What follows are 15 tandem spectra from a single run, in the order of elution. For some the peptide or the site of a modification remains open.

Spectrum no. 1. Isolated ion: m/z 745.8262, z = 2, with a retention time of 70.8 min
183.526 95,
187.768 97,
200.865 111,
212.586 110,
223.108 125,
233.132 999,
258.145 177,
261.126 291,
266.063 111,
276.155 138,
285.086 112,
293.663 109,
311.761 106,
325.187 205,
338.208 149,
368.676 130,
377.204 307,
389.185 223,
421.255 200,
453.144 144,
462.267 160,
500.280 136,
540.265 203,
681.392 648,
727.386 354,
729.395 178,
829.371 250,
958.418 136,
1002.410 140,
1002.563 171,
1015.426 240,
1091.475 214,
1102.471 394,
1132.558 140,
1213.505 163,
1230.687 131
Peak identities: 276.155: y2, 377.204: y3, 540.265: y4, 829.371: y6, 958.418: y7, 1015.426: y8, 1102.471: y9, 261.126: b2, 389.185: b3, 258.145: y2-H2O, 1213.505: y10-NH3, 325.187: b3-CH4SO, 233.132: a2
Candidates:
1. M[+15.9949]LQSGEW[+31.9898]AYTEK - 90%

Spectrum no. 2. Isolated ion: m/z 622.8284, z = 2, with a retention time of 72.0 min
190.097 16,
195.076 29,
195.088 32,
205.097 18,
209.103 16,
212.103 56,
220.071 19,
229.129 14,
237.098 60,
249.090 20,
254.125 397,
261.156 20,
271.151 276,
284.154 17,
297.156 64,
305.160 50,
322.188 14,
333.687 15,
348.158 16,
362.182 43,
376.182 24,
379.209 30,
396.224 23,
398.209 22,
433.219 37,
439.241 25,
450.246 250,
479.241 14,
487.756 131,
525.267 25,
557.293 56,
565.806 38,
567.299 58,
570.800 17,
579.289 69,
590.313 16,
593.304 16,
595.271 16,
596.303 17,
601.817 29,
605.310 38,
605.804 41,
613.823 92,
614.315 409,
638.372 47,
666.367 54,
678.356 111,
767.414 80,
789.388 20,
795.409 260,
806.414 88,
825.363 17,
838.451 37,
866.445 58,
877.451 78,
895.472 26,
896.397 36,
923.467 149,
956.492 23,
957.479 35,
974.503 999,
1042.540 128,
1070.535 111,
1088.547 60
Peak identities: 322.188: y2, 379.209: y3, 450.246: y4, 579.289: y5, 678.356: y6, 806.414: y7, 877.451: y8, 974.503: y9, 487.756: y9++, 565.806: y10++, 271.151: b2, 439.241: b4, 567.299: b5, 284.154: b5++, 666.367: b6, 333.687: b6++, 795.409: b7, 398.209: b7++, 866.445: b8, 923.467: b9, 1070.535: b10, 305.160: y2-NH3, 362.182: y3-NH3, 433.219: y4-NH3, 789.388: y7-NH3, 956.492: y9-H2O, 957.479: y9-NH3, 479.241: y9-NH3++, 557.293: y10-NH3++, 254.125: b2-NH3, 638.372: a6, 767.414: a7, 838.451: a8, 895.472: a9, 1042.540: a10, 613.823: precursor-H2O++, 614.315: precursor-NH3++, 205.097: int(GF), 297.156: int(PAQ), 396.224: int(PAQV), 525.267: int(PAQVE), 596.303: int(PAQVEA)
Candidates:
1. NRPAQVEAGFR - 99%

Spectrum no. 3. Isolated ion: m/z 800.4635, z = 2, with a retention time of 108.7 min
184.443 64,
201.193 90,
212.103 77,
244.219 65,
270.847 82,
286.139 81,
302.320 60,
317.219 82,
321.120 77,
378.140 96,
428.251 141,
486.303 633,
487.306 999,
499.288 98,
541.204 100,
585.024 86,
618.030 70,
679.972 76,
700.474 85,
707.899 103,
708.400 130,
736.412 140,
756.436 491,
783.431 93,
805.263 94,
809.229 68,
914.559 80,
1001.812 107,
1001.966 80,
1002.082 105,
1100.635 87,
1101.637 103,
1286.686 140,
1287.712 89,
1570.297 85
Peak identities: 317.219: y3, 700.474: y7, 914.559: y9, 1100.635: y11, 1286.686: y13, 707.899: y14++, 428.251: b4, 499.288: b5, 708.400: y14++ 13C, 1101.637: y11 13C
Candidates:
1. ALKDAADVDKLAAGLK selected as M+1 - 90%

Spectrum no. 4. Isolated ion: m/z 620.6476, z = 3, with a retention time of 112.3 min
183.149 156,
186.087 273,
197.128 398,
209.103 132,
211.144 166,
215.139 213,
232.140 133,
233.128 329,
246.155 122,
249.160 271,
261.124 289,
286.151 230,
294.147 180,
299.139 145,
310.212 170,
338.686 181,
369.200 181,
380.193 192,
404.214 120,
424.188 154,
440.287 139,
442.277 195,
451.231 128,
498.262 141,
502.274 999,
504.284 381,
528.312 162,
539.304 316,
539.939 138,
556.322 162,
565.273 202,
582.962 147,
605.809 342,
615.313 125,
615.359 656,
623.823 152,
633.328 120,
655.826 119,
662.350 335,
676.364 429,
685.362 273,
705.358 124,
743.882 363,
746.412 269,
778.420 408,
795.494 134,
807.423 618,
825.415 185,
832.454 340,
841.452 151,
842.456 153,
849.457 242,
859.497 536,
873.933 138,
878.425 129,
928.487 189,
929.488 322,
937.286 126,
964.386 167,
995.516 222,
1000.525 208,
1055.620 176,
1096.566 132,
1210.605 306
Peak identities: 232.140: y2, 807.423: y7, 404.214: y7++, 655.826: y11++, 705.358: y12++, 539.939: y14+++, 873.933: y15++, 380.193: b3, 451.231: b4, 623.823: y11-CH4SO++, 215.139: a2
Candidates:
1. IEHAVWGM[+15.9949]LPHNNLGR - 65%

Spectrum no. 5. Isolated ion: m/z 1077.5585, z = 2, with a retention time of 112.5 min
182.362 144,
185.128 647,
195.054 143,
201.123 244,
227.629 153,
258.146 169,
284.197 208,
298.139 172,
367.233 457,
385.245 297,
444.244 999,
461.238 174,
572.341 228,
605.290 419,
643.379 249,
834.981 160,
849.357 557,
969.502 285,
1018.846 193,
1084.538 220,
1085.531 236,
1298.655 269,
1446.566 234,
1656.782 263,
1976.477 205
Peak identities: 444.244: y4, 572.341: y5, 643.379: y6, 969.502: y8, 1084.538: y9, 1298.655: y11, 185.128: b2, 284.197: b3, 385.245: b4, 258.146: y2-H2O, 367.233: b4-H2O, 201.123: int(VT), 298.139: int(PAE)
Candidates:
1. AIVTLGDGQTIDYYAKPAEK selected as M+1 - 80%
2. AIVTLGDGQ[+0.9840]TIDYYAKPAEK - 10%

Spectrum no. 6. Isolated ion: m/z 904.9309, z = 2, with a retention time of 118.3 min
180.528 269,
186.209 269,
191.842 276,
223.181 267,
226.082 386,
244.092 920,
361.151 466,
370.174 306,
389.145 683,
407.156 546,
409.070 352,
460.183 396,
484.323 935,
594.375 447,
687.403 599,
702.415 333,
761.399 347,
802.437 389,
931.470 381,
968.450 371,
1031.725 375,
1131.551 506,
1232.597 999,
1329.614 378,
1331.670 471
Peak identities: 687.403: y7, 802.437: y8, 931.470: y9, 1131.551: y11, 1232.597: y12, 1331.670: y13, 244.092: b2, 407.156: b3, 226.082: b2-H2O, 389.145: b3-H2O, 460.183: b4-H2O
Candidates:
1. ENYAVTEAEN[+0.9840]GAEGLIK - 99%

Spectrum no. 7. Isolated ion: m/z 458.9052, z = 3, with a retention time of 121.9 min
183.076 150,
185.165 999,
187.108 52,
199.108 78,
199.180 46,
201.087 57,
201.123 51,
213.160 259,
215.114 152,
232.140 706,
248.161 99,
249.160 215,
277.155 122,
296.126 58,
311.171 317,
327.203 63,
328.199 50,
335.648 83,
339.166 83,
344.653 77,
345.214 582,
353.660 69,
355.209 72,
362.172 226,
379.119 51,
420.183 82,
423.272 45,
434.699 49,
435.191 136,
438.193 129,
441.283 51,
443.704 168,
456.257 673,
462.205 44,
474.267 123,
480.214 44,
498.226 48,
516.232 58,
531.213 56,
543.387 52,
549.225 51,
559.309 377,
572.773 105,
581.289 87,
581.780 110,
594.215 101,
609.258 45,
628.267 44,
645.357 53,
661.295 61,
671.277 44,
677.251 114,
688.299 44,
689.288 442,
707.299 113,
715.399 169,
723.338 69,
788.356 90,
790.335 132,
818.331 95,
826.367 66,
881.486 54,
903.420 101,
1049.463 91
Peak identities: 232.140: y2, 498.226: y4, 723.338: y6, 362.172: y6++, 443.704: y7++, 1049.463: y8, 581.780: y9++, 213.160: b2, 215.114: y2-NH3, 328.199: y3-NH3, 480.214: y4-H2O, 609.258: y5-NH3, 353.660: y6-NH3++, 434.699: y7-H2O++, 435.191: y7-NH3++, 516.232: y8-H2O++, 572.773: y9-H2O++, 185.165: a2, 379.119: int(PQE[+23.9581]), 549.225: int(PQE[+23.9581]IG)
Candidates:
1. LVLYYPQEIGR + an aluminium ion in place of three protons (+23.958 Da) (site open) - 90%

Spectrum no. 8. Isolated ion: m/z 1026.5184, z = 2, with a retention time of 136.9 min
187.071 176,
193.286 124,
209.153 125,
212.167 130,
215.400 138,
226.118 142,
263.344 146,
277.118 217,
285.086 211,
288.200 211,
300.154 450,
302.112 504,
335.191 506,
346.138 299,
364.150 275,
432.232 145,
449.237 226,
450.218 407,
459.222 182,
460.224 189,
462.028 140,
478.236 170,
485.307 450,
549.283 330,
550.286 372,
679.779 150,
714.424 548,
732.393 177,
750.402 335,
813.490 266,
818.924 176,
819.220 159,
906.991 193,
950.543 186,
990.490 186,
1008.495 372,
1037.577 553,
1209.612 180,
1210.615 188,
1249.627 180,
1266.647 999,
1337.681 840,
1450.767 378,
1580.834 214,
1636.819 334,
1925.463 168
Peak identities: 288.200: y2, 714.424: y6, 813.490: y7, 950.543: y8, 1037.577: y9, 1209.612: y11, 1266.647: y12, 1337.681: y13, 1450.767: y14, 1636.819: y16, 818.924: y16++, 302.112: b2, 1249.627: y12-NH3, 187.071: int(GE), 300.154: int(IGE), 1210.615: y11 13C
Candidates:
1. WDIGELAGGDSHVNAQIIR selected as M+1 - 99%

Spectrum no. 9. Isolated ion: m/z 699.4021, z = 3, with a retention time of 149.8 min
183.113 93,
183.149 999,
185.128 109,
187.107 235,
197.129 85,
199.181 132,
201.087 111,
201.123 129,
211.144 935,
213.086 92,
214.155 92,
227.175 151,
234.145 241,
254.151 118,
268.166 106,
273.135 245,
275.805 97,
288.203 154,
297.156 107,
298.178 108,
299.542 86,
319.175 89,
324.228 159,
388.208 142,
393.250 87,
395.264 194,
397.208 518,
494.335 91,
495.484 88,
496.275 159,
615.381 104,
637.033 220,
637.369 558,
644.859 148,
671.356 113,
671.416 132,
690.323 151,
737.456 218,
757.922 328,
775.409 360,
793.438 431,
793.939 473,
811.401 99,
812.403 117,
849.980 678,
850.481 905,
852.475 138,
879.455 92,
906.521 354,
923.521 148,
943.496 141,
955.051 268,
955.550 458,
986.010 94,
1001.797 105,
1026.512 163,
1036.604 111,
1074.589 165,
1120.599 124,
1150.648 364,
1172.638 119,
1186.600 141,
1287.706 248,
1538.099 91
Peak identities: 234.145: y2, 397.208: y3, 496.275: y4, 737.456: y6, 852.475: y7, 923.521: y8, 1036.604: y9, 1150.648: y10, 1287.706: y11, 757.922: y13++, 793.438: y14++, 849.980: y15++, 906.521: y16++, 955.051: y17++, 637.033: y17+++, 187.107: b2, 671.356: b13-NH3++, 298.178: int(SPL), 324.228: int(PLL), 395.264: int(PLLA), 494.335: int(PLLAV), 637.369: y17+++ 13C, 793.939: y14++ 13C, 850.481: y15++ 13C, 955.550: y17++ 13C
Candidates:
1. VSPLLAVQHNLADKLVYSK selected as M+1 - 99%

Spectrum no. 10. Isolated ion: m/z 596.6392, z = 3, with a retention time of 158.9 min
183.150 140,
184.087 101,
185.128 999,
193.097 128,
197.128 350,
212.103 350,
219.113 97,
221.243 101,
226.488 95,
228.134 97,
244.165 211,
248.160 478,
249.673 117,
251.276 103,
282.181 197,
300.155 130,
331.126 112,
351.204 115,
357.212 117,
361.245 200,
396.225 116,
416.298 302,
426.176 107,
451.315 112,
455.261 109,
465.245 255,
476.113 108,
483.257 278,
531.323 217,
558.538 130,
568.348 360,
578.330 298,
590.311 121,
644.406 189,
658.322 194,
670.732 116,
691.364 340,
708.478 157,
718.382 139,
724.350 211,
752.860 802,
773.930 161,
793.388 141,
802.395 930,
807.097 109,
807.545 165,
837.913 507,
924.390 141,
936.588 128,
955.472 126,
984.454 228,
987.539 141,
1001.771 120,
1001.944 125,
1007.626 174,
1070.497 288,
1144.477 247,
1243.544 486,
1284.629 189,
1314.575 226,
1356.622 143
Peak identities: 248.160: y2, 361.245: y3, 590.311: y5, 691.364: y6, 955.472: y8, 1070.497: y9, 1284.629: y11, 724.350: y12++, 752.860: y13++, 802.395: y14++, 837.913: y15++, 185.128: b2, 793.388: y14-H2O++, 228.134: int(AVG), 331.126: int(TND)
Candidates:
1. LAVGYTLDEITNDITK with a sodium ion in place of a proton (+21.982 Da); the site is not settled - 90%

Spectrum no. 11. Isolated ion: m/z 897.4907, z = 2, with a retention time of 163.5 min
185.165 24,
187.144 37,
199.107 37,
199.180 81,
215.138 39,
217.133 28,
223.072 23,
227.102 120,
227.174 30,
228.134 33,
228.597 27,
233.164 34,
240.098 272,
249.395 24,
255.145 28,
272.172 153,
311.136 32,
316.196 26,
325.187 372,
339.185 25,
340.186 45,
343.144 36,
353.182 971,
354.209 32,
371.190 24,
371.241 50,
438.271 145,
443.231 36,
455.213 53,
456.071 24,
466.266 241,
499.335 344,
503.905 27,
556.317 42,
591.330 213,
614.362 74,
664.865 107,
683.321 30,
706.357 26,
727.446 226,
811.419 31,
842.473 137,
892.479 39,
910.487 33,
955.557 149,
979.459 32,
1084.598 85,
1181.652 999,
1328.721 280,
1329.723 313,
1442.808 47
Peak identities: 272.172: y2, 371.241: y3, 499.335: y4, 614.362: y5, 727.446: y6, 842.473: y7, 955.557: y8, 1084.598: y9, 1181.652: y10, 591.330: y10++, 1328.721: y11, 664.865: y11++, 240.098: b2, 353.182: b3, 466.266: b4, 255.145: y2-NH3, 223.072: b2-NH3, 325.187: a3, 438.271: a4, 199.107: int(PE-CO), 199.180: int(II-CO), 227.102: int(PE), 227.174: int(II), 340.186: int(PEI), 455.213: int(PEID), 683.321: int(PEIDID), 1329.723: y11 13C
Candidates:
1. [-18.0106]-EQIIFPEIDIDKVPR - 75%

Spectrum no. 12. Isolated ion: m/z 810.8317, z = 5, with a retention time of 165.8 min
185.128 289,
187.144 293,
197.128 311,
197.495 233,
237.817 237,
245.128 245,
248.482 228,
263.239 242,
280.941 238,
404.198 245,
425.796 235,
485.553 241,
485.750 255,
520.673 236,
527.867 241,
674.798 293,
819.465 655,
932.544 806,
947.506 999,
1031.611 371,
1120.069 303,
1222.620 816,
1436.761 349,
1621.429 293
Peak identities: 947.506: y8, 1436.761: y13, 819.465: b7, 932.544: b8, 1031.611: b9
Candidates:
1. VKYDTLVIVPTTIGDPVISNSGIDDGIGYVPTHHNTLK selected as M+1 - 55%

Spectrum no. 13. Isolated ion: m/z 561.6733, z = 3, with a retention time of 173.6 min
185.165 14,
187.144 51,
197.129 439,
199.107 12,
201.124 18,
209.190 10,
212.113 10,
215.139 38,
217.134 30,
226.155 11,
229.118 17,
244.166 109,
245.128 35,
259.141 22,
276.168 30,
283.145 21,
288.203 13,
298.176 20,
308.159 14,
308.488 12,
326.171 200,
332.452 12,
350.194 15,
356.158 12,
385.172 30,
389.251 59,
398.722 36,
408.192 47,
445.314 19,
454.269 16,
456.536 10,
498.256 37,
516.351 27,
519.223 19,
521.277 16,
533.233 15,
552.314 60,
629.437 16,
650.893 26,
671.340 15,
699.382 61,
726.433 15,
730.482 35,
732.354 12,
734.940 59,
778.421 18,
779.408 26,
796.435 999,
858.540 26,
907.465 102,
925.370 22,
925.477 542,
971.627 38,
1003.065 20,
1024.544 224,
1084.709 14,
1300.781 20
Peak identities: 445.314: y4, 516.351: y5, 629.437: y6, 730.482: y7, 858.540: y8, 971.627: y9, 1084.709: y10, 1300.781: y12, 650.893: y12++, 734.940: y14++, 215.139: b2, 726.433: y14-NH3++, 197.129: b2-H2O, 187.144: a2, 385.172: int(PASE), 498.256: int(PASEI)
Candidates:
1. ITPASEILQTLAGLKK - 99%

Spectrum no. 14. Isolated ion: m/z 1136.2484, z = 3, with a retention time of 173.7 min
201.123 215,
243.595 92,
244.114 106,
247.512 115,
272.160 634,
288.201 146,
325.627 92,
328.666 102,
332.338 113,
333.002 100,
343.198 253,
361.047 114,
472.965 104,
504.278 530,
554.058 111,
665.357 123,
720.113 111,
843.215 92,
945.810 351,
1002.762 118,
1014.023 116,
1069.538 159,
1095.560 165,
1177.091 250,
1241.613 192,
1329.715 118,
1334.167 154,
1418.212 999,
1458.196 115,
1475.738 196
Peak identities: 288.201: y2, 504.278: y4, 1329.715: y11, 665.357: y11++, 1014.023: y19++, 1095.560: y20++, 1177.091: y21++, 1241.613: y22++, 1334.167: y24++, 1418.212: y26++, 1475.738: y27++, 201.123: b2, 272.160: b3, 343.198: b4
Candidates:
1. SLAAIDPAGKEYYAANAAALDRELQALDSEIR selected as M+1 - 90%

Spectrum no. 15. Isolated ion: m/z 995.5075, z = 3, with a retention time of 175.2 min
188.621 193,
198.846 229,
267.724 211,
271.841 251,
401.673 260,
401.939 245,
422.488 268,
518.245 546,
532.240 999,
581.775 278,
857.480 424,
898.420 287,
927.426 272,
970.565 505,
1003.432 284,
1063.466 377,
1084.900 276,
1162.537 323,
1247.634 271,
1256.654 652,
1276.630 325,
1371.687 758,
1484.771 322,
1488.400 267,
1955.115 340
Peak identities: 857.480: y8, 970.565: y9, 1256.654: y12, 1371.687: y13, 1484.771: y14, 1063.466: b8, 532.240: b8++, 1162.537: b9, 581.775: b9++
Candidates:
1. RYEAYGWHVLSHIDGNDLAAIEQAVR selected as M+1 - 90%

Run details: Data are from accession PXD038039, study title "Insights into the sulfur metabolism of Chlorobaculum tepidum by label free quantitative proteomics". The sample derives from Chlorobaculum tepidum TLS. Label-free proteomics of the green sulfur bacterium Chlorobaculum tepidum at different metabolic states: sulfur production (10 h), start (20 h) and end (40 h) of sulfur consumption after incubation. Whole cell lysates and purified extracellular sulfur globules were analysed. Conditions of this sample: material: whole cell lysate; time: 40 hours post incubation. Digested with trypsin. MS/MS fragmentation: HCD.